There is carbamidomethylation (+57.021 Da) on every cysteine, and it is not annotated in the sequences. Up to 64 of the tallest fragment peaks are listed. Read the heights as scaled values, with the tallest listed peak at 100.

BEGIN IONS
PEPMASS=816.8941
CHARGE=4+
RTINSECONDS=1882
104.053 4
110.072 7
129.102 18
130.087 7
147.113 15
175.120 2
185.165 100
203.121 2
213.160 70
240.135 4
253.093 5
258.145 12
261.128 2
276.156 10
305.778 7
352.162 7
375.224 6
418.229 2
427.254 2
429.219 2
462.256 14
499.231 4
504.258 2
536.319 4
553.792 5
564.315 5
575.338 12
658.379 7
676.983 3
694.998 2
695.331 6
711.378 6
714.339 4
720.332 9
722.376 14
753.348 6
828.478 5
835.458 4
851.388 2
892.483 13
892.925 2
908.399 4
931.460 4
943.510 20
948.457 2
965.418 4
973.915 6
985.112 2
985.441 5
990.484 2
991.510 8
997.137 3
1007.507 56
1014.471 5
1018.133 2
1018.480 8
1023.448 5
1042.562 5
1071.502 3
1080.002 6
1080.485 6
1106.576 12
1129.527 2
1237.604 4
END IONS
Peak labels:
- 104.05: Imm-M
- 110.07: Imm-H
- 129.10: y1-H2O+
- 130.09: y1-NH3+
- 147.11: y1+
- 185.17: a2+
- 213.16: b2+
- 253.09: int. DH
- 258.15: y2-H2O+
- 261.13: int. IM(+15.99)
- 276.16: y2+
- 352.16: int. VDH
- 375.22: y3+
- 418.23: y7++
- 427.25: b4+
- 462.26: y4+
- 499.23: int. VDHF
- 504.26: y9++
- 536.32: a5+
- 553.79: y10++
- 564.32: b5+
- 575.34: y5+
- 658.38: y6-CH4SO+
- 711.38: b6+
- 720.33: b18+++
- 722.38: y6+
- 753.35: b19+++
- 828.48: y8-CH4SO+
- 835.46: y7+
- 892.48: y8+
- 892.93: b15++
- 931.46: b8+
- 943.51: y9-CH4SO+
- 948.46: b16-NH3++
- 985.11: y25+++
- 985.44: y25+++ 13C
- 990.48: y9-NH3+
- 997.14: b26+++
- 1007.51: y9+
- 1014.47: b17++
- 1018.13: y26+++
- 1080.00: b18++
- 1106.58: y10+
- 1129.53: b19++
- 1237.60: y11+
What it could be: {"VLVDHFGYTKDDKHEQDMVN(+0.98)GIM(+15.99)LSVEK": "99%"}
Mods: deamidation on N20 and oxidation on M23
Elemental formula: C142H222N36O48S2
Precursor error: -0.2 ppm
Protein: Apolipoprotein B-100 (APOB, P04114)
Protein positions: 733-760
Measured neutral mass: 3263.547 Da
Residues the ladder does not order: V1-L2, G7-Y8, T9-E15, Q16-D17

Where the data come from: Organism of origin: Homo sapiens. The sample: material: HDL from plasma; clinical group: hemodialysis, non-diabetic. Digestion: trypsin. The peptides were measured on Q Exactive.